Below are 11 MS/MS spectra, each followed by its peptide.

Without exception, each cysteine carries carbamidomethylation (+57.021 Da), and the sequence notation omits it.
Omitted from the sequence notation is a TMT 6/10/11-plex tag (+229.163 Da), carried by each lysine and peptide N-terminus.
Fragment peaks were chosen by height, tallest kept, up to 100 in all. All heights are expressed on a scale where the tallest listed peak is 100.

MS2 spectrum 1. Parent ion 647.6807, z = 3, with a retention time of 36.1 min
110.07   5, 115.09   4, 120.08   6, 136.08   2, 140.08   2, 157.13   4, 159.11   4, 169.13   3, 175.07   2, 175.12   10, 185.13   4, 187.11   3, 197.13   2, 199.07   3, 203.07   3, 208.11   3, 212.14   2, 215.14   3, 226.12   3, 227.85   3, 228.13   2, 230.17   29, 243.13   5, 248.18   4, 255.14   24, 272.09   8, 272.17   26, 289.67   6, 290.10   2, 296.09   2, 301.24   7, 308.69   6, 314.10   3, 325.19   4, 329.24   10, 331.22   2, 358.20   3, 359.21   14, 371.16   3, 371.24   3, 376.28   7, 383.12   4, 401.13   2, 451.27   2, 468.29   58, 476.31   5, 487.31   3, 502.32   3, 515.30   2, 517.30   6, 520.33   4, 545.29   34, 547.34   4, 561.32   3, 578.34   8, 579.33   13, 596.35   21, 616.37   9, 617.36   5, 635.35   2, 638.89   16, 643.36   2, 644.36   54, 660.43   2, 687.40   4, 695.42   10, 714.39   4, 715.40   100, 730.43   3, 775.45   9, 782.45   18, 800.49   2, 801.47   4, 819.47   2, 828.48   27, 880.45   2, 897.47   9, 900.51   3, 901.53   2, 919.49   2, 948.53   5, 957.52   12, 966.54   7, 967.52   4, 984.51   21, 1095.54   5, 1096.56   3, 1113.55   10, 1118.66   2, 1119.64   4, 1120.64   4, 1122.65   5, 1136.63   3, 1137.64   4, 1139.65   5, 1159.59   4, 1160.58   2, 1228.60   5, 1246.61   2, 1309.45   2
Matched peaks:
- 175.12: y(1)+
- 272.17: y(2)+
- 371.24: y(3)+
- 468.29: y(4)+
- 596.35: y(5)+
- 695.42: y(6)+
- 782.45: y(7)+
- 897.47: y(8)+
- 984.51: y(9)+
- 1113.55: y(10)+
- 359.21: b(1)+
- 545.29: b(2)+
- 644.36: b(3)+
- 715.40: b(4)+
- 828.48: b(5)+
- 957.52: b(6)+
- 1159.59: b(8)+
- 1246.61: b(9)+
- 255.14: y(2)-NH3+
- 451.27: y(4)-NH3+
- 579.33: y(5)-NH3+
- 880.45: y(8)-NH3+
- 1095.54: y(10)-H2O+
- 1228.60: b(9)-H2O+
- 331.22: a(1)+
- 517.30: a(2)+
- 616.37: a(3)+
- 687.40: a(4)+
- 800.49: a(5)+
- 157.13: internal AI-CO
- 159.11: internal SV-CO
- 169.13: internal PV-CO
- 175.07: internal SD-CO
- 185.13: internal AI
- 187.11: internal SV
- 197.13: internal PV
- 203.07: internal SD
- 215.14: internal IE-CO
- 226.12: internal QP
- 228.13: internal VQ
- 243.13: internal IE
- 272.09: internal SDS-H2O
- 290.10: internal SDS
- 325.19: internal VQP
- 230.17: tag ion
Best candidate: EWVAIESDSVQPVPR
Assignment confidence: 99%
Mods: only the fixed ones

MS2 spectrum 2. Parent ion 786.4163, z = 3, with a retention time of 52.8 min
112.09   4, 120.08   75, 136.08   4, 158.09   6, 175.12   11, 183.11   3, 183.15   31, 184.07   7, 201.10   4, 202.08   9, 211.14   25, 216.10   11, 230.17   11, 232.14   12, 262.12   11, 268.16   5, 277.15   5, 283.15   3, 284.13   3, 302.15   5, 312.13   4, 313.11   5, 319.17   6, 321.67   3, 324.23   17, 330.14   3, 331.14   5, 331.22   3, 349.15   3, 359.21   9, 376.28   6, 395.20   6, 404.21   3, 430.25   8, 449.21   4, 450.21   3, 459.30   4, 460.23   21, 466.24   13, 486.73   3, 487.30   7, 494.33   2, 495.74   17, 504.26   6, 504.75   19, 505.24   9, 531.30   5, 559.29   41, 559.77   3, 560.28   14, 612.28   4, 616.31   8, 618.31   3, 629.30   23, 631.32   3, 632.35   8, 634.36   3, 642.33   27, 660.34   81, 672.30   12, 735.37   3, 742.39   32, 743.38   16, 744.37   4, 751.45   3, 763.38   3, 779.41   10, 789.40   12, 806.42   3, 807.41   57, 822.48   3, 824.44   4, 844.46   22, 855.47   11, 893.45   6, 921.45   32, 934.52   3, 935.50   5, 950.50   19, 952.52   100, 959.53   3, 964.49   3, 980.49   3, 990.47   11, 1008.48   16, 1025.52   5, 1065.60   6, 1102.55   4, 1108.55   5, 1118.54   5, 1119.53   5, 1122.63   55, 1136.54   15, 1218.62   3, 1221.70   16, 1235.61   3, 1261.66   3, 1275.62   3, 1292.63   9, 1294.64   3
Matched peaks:
- 175.12: y(1)+
- 232.14: y(2)+
- 319.17: y(3)+
- 466.24: y(4)+
- 629.30: y(5)+
- 742.39: y(6)+
- 855.47: y(7)+
- 952.52: y(8)+
- 1065.60: y(9)+
- 1122.63: y(10)+
- 1221.70: y(11)+
- 964.49: y(17)++
- 359.21: b(1)+
- 430.25: b(2)+
- 559.29: b(3)+
- 660.34: b(4)+
- 807.41: b(5)+
- 921.45: b(6)+
- 1008.48: b(7)+
- 1136.54: b(8)+
- 1235.61: b(9)+
- 1292.63: b(10)+
- 158.09: y(1)-NH3+
- 302.15: y(3)-NH3+
- 449.21: y(4)-NH3+
- 612.28: y(5)-NH3+
- 934.52: y(8)-H2O+
- 935.50: y(8)-NH3+
- 642.33: b(4)-H2O+
- 789.40: b(5)-H2O+
- 990.47: b(7)-H2O+
- 1118.54: b(8)-H2O+
- 331.22: a(1)+
- 531.30: a(3)+
- 632.35: a(4)+
- 779.41: a(5)+
- 893.45: a(6)+
- 980.49: a(7)+
- 1108.55: a(8)+
- 183.15: internal LP-CO
- 184.07: internal NS-H2O
- 202.08: internal NS
- 211.14: internal LP
- 216.10: internal SQ
- 262.12: internal FN
- 268.16: internal GLP
- 277.15: internal LY
- 324.23: internal LPI
- 330.14: internal NSQ
- 331.14: internal FNS-H2O
- 349.15: internal FNS
- 634.36: internal PILYF
- 112.09: R-NH3 immonium
- 120.08: F immonium
- 136.08: Y immonium
- 230.17: tag ion
- 1119.53: b(8)-H2O+ isotope
Best candidate: EAETFNSQVGLPILYFSGR
Assignment confidence: 99%
Mods: only the fixed ones

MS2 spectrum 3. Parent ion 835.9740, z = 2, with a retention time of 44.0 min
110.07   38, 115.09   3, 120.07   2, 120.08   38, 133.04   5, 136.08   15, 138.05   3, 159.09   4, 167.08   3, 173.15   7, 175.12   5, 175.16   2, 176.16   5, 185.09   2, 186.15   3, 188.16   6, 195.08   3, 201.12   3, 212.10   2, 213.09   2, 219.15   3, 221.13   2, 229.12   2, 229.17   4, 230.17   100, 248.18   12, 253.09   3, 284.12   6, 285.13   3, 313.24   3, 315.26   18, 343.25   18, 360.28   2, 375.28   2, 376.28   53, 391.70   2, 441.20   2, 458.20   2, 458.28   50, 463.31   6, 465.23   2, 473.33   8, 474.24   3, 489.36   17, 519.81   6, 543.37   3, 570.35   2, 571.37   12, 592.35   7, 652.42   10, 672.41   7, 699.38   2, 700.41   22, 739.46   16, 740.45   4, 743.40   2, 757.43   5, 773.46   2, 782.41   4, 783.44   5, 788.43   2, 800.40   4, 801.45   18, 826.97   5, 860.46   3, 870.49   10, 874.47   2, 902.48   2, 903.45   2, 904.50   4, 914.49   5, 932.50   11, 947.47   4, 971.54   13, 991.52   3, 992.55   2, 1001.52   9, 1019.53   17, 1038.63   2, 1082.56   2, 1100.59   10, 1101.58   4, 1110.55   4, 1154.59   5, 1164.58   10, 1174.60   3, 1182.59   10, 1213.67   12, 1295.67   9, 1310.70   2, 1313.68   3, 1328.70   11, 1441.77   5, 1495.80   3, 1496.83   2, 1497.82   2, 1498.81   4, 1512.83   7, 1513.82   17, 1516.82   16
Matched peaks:
- 376.28: y(1)+
- 489.36: y(2)+
- 652.42: y(3)+
- 739.46: y(4)+
- 870.49: y(5)+
- 971.54: y(6)+
- 1100.59: y(7)+
- 1213.67: y(8)+
- 1328.70: y(9)+
- 343.25: b(1)+
- 458.28: b(2)+
- 571.37: b(3)+
- 700.41: b(4)+
- 801.45: b(5)+
- 932.50: b(6)+
- 1019.53: b(7)+
- 1182.59: b(8)+
- 1295.67: b(9)+
- 1082.56: y(7)-H2O+
- 1310.70: y(9)-H2O+
- 783.44: b(5)-H2O+
- 914.49: b(6)-H2O+
- 1001.52: b(7)-H2O+
- 1164.58: b(8)-H2O+
- 315.26: a(1)+
- 543.37: a(3)+
- 672.41: a(4)+
- 773.46: a(5)+
- 904.50: a(6)+
- 1154.59: a(8)+
- 826.97: p-H2O++
- 201.12: internal DL-CO
- 229.12: internal DL
- 136.08: Y immonium
- 230.17: tag ion
Best candidate: IDLETMSYIK
Assignment confidence: 99%
Mods: only the fixed ones

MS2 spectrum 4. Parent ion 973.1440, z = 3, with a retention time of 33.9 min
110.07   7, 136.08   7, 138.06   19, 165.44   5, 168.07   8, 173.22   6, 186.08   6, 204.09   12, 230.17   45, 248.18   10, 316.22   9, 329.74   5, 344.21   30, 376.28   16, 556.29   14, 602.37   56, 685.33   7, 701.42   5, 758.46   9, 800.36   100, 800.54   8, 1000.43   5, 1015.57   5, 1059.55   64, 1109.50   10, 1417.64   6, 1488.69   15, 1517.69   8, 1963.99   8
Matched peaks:
- 376.28: y(1)+
- 602.37: y(3)+
- 758.46: y(5)+
- 1015.57: y(8)+
- 1059.55: y(17)++
- 344.21: b(1)+
- 556.29: b(3)+
- 685.33: b(4)+
- 800.36: b(5)+
- 316.22: a(1)+
- 136.08: Y immonium
- 230.17: tag ion
Best candidate: NPDEDPRGPWCYVSGEAGVPEK
Assignment confidence: 90%
Mods: only the fixed ones

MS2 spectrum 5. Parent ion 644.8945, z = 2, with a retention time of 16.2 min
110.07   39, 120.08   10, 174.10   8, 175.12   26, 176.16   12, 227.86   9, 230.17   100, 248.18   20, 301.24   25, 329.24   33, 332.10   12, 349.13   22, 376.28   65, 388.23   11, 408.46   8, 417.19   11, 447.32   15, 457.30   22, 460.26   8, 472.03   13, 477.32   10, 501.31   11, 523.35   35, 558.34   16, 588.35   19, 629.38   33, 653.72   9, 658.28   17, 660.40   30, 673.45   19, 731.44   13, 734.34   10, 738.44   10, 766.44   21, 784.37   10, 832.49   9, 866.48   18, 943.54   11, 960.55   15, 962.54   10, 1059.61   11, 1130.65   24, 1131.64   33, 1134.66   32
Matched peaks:
- 376.28: y(1)+
- 523.35: y(2)+
- 660.40: y(3)+
- 731.44: y(4)+
- 832.49: y(5)+
- 960.55: y(6)+
- 329.24: b(1)+
- 457.30: b(2)+
- 629.38: b(4)+
- 766.44: b(5)+
- 301.24: a(1)+
- 110.07: H immonium
- 120.08: F immonium
- 230.17: tag ion
Best candidate: VQTAHFK
Assignment confidence: 99%
Mods: only the fixed ones

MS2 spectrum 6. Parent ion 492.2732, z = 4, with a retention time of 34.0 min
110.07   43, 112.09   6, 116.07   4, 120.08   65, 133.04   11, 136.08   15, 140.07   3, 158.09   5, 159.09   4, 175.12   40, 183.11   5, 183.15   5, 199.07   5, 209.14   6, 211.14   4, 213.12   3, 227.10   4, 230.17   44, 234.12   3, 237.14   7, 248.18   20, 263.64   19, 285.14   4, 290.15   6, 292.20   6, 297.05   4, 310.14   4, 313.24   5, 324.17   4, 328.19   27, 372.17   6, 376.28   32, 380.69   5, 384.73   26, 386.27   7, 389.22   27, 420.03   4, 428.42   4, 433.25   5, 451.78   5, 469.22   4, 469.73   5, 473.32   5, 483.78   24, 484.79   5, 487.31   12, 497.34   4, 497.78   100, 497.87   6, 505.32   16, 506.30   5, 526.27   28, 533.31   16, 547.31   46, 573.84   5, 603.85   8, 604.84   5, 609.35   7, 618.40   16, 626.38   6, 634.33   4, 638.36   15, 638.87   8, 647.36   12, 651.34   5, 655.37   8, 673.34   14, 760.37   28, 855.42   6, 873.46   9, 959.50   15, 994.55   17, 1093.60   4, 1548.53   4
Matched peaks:
- 175.12: y(1)+
- 290.15: y(2)+
- 389.22: y(3)+
- 526.27: y(4)+
- 263.64: y(4)++
- 673.34: y(5)+
- 760.37: y(6)+
- 380.69: y(6)++
- 873.46: y(7)+
- 386.27: b(1)+
- 655.37: b(4)+
- 328.19: b(4)++
- 384.73: b(5)++
- 433.25: b(6)++
- 994.55: b(7)+
- 497.78: b(7)++
- 1093.60: b(8)+
- 547.31: b(8)++
- 603.85: b(9)++
- 647.36: b(10)++
- 158.09: y(1)-NH3+
- 638.36: b(10)-H2O++
- 183.15: internal LP-CO
- 209.14: internal HV-CO
- 211.14: internal LP
- 227.10: internal PE
- 237.14: internal HV
- 285.14: internal FH
- 372.17: internal SFH
- 110.07: H immonium
- 112.09: R-NH3 immonium
- 120.08: F immonium
- 230.17: tag ion
Best candidate: RPGDLPEVLSFHVDR
Assignment confidence: 99%
Mods: only the fixed ones

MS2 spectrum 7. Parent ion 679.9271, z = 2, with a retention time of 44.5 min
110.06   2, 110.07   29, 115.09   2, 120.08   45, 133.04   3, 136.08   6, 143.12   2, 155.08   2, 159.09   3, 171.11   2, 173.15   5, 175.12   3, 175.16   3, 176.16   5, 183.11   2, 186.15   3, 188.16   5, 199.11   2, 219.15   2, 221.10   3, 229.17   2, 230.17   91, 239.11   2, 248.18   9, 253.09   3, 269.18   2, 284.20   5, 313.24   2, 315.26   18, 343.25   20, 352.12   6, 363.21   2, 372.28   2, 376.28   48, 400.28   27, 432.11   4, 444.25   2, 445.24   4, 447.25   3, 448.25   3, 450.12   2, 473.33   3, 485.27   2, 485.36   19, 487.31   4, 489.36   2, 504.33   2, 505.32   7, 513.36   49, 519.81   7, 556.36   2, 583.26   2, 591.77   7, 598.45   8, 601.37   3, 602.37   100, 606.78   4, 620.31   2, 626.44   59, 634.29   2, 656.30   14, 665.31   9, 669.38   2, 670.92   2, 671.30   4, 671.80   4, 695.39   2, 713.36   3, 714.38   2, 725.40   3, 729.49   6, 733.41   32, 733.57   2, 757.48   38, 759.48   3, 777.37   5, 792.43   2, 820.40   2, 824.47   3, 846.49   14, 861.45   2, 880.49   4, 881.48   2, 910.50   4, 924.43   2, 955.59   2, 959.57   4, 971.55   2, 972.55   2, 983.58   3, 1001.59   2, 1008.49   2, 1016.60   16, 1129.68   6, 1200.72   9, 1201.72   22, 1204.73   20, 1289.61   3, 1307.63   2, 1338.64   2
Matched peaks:
- 376.28: y(1)+
- 505.32: y(2)+
- 602.37: y(3)+
- 733.41: y(4)+
- 846.49: y(5)+
- 959.57: y(6)+
- 1016.60: y(7)+
- 343.25: b(1)+
- 400.28: b(2)+
- 513.36: b(3)+
- 626.44: b(4)+
- 757.48: b(5)+
- 983.58: b(7)+
- 487.31: y(2)-H2O+
- 315.26: a(1)+
- 372.28: a(2)+
- 485.36: a(3)+
- 598.45: a(4)+
- 729.49: a(5)+
- 955.59: a(7)+
- 670.92: p-H2O++
- 143.12: internal GL-CO
- 171.11: internal GL
- 284.20: internal GLL
- 230.17: tag ion
Best candidate: LGLLMPEK
Assignment confidence: 99%
Mods: only the fixed ones

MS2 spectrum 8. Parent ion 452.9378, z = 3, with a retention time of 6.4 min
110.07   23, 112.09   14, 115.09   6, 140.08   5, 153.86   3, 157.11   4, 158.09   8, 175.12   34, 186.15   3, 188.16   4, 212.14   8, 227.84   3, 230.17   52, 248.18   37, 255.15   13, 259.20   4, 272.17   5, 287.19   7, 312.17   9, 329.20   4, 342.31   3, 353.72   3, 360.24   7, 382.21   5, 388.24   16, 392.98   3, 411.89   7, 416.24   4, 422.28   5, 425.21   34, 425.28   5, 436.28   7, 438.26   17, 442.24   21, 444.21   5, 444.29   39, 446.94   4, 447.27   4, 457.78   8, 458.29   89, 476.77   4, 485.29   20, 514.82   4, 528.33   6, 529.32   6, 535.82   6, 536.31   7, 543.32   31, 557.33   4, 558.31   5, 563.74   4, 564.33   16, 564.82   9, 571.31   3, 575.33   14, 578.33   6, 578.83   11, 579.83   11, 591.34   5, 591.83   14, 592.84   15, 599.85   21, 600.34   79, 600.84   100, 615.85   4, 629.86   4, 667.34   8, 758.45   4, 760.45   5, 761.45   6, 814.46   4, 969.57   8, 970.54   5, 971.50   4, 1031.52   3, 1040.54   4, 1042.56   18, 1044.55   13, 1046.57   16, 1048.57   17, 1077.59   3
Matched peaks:
- 175.12: y(1)+
- 272.17: y(2)+
- 329.20: y(3)+
- 969.57: y(7)+
- 535.82: y(8)++
- 287.19: b(1)+
- 388.24: b(2)+
- 485.29: b(3)+
- 514.82: b(6)++
- 543.32: b(7)++
- 157.11: y(1)-H2O+
- 158.09: y(1)-NH3+
- 255.15: y(2)-NH3+
- 312.17: y(3)-NH3+
- 476.77: y(7)-NH3++
- 259.20: a(1)+
- 360.24: a(2)+
- 446.94: p-H2O+++
- 447.27: p-NH3+++
- 112.09: R-NH3 immonium
- 230.17: tag ion
Best candidate: GTPGEKGPR
Assignment confidence: 99%
Mods: only the fixed ones

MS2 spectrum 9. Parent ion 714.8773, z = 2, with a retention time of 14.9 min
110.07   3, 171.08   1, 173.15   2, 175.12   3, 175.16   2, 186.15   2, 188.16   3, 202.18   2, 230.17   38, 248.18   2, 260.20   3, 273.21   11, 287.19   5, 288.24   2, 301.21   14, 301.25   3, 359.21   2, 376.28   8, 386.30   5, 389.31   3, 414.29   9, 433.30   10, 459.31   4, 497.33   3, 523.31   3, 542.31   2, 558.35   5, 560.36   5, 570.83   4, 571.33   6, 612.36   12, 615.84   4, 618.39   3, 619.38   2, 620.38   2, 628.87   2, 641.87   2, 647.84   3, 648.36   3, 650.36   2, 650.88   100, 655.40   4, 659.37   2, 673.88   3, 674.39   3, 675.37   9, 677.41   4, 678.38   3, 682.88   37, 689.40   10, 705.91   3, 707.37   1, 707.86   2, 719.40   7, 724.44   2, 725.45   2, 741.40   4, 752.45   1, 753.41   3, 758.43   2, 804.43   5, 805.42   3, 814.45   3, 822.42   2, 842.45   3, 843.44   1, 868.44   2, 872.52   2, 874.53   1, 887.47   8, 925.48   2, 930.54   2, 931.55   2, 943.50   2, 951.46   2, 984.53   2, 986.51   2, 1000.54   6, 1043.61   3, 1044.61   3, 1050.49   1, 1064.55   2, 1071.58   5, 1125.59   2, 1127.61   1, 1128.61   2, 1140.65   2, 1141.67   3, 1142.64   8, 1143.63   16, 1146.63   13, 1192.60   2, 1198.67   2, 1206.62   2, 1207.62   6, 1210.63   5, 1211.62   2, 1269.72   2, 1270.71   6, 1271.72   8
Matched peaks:
- 376.28: y(1)+
- 523.31: y(2)+
- 753.41: y(4)+
- 868.44: y(5)+
- 301.21: b(1)+
- 414.29: b(2)+
- 459.31: y(2)-CH4SO+
- 560.36: y(3)-CH4SO+
- 689.40: y(4)-CH4SO+
- 804.43: y(5)-CH4SO+
- 951.46: y(6)-CH4SO+
- 1064.55: y(7)-CH4SO+
- 497.33: b(3)-CH4SO+
- 612.36: b(4)-CH4SO+
- 741.40: b(5)-CH4SO+
- 842.45: b(6)-CH4SO+
- 273.21: a(1)+
- 386.30: a(2)+
- 682.88: p-CH4SO++
- 230.17: tag ion
Best candidate: ALM[Oxidation]DETM[Oxidation]K
Assignment confidence: 90%
Mods: oxidation on M3 and oxidation on M7

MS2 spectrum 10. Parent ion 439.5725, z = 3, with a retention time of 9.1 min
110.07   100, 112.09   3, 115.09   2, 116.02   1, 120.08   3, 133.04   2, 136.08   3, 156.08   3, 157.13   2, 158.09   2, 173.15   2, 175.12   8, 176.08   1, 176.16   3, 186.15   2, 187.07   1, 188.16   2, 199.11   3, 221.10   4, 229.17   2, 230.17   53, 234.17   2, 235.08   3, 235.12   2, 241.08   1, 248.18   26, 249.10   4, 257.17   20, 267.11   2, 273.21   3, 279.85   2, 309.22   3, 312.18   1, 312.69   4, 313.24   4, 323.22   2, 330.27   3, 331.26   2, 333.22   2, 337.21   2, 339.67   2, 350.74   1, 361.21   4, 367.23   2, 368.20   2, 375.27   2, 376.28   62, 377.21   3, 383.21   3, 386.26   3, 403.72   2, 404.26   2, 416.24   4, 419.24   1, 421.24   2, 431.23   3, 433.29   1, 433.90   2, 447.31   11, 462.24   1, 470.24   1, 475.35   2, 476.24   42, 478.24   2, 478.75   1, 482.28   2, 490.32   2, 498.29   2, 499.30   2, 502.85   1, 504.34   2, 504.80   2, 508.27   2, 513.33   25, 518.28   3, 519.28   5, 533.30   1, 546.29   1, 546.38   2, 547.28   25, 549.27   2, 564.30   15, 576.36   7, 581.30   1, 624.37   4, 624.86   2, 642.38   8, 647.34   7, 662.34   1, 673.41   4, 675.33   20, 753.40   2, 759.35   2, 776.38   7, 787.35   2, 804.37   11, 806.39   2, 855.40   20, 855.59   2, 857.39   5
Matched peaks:
- 376.28: y(1)+
- 513.33: y(2)+
- 257.17: y(2)++
- 642.38: y(3)+
- 421.24: y(5)++
- 478.75: y(6)++
- 361.21: b(1)+
- 476.24: b(2)+
- 547.28: b(3)+
- 675.33: b(4)+
- 804.37: b(5)+
- 624.37: y(3)-H2O+
- 312.69: y(3)-H2O++
- 753.40: y(4)-NH3+
- 377.21: y(4)-NH3++
- 470.24: y(6)-NH3++
- 787.35: b(5)-NH3+
- 333.22: a(1)+
- 519.28: a(3)+
- 647.34: a(4)+
- 776.38: a(5)+
- 433.90: p-NH3+++
- 187.07: internal DA
- 249.10: internal EH-H2O
- 267.11: internal EH
- 110.07: H immonium
- 230.17: tag ion
Best candidate: MDAQEHK
Assignment confidence: 99%
Mods: only the fixed ones

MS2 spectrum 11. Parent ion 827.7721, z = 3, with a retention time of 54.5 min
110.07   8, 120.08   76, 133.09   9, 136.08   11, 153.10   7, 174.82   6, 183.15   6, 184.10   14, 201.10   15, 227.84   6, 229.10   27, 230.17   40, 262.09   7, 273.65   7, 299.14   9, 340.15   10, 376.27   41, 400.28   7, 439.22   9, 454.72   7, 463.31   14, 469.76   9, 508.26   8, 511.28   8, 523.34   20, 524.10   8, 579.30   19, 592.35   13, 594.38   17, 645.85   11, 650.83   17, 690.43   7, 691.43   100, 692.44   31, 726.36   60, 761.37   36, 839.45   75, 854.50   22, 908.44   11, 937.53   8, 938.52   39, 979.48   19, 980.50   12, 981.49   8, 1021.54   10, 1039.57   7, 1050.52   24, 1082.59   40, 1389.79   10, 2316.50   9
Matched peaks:
- 376.27: y(1)+
- 523.34: y(2)+
- 594.38: y(3)+
- 691.43: y(4)+
- 854.50: y(5)+
- 1082.59: y(7)+
- 508.26: b(2)+
- 579.30: b(3)+
- 726.36: b(4)+
- 839.45: b(5)+
- 938.52: b(6)+
- 1039.57: b(7)+
- 1021.54: b(7)-H2O+
- 201.10: internal PM-CO
- 229.10: internal PM
- 262.09: internal NM[Oxidation]
- 120.08: F immonium
- 136.08: Y immonium
- 230.17: tag ion
Best candidate: YDAFLVTNM[Oxidation]VPMYPAFK
Assignment confidence: 99%
Mods: oxidation on M9

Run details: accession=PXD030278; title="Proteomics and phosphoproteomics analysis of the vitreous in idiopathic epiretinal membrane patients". This one is from Homo sapiens. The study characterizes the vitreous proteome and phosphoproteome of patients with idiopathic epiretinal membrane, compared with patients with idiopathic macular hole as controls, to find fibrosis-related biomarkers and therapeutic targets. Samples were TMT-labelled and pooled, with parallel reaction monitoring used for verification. The sample: material: vitreous humor. Protein digestion was performed with trypsin. Fragmentation: HCD; instrument: Orbitrap Exploris 480.